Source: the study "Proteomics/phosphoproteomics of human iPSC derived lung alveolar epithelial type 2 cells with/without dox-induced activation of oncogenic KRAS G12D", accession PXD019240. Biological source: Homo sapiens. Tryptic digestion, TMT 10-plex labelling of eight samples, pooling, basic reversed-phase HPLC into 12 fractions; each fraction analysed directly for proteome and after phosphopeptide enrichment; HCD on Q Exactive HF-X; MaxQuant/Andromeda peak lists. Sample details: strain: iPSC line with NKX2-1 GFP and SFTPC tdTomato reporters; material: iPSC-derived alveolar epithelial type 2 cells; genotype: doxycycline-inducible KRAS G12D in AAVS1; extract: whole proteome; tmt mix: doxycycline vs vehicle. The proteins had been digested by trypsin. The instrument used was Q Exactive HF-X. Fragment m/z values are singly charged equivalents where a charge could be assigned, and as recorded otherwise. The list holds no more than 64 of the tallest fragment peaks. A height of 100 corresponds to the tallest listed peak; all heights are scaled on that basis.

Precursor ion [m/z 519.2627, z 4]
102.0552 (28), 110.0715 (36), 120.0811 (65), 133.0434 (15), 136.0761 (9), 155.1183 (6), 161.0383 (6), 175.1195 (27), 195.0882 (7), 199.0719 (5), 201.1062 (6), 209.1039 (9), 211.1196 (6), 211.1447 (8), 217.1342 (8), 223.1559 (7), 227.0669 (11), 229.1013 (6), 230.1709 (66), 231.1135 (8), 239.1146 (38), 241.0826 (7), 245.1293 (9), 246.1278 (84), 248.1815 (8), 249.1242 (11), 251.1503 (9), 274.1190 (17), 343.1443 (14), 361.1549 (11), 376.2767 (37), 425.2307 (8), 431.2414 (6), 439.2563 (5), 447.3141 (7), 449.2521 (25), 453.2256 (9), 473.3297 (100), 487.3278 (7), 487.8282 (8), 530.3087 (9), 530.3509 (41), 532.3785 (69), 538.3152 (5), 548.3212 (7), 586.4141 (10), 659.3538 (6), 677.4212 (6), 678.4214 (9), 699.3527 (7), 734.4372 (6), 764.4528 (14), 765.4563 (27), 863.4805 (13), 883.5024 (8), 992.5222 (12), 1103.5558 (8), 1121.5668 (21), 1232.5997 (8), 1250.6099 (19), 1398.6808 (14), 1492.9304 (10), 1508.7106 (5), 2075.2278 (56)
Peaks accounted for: 175.1195 -> y1 +R, 532.3785 -> y2 +K[TMT6plex], 734.4372 -> y4 +SD, 863.4805 -> y5 +E, 992.5222 -> y6 +E, 1121.5668 -> y7 +E, 1250.6099 -> y8 +E, 239.1146 -> b2 +HT, 449.2521 -> b4 +PL, 548.3212 -> b5 +V, 1103.5558 -> y7-H2O, 1232.5997 -> y8-H2O, 1508.7106 -> y10-H2O, 431.2414 -> b4-H2O, 530.3087 -> b5-H2O, 659.3538 -> b6-H2O, 211.1196 -> a2, 439.2563 -> internal PLVE, 102.0552 -> imm E, 110.0715 -> imm H, 120.0811 -> imm F, 230.1709 -> tag ion
Candidate sequences:
* HTPLVEFEEEESDK[TMT6plex]R (99%)
Elemental formula: C87[13C]4H141N22[15N]O32 | Theoretical neutral mass: 2073.0218 Da | Error: -0.0 ppm | Backbone bonds with an ion: 10 of 14 | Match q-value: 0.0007 | Protein match: Methylcrotonoyl-CoA carboxylase subunit alpha, mitochondrial (MCCC1, Q96RQ3) | Location: 708-722 | Species: Homo sapiens | Order not shown by the fragments: H1-T2, P3-L4, E6-F7, S12-D13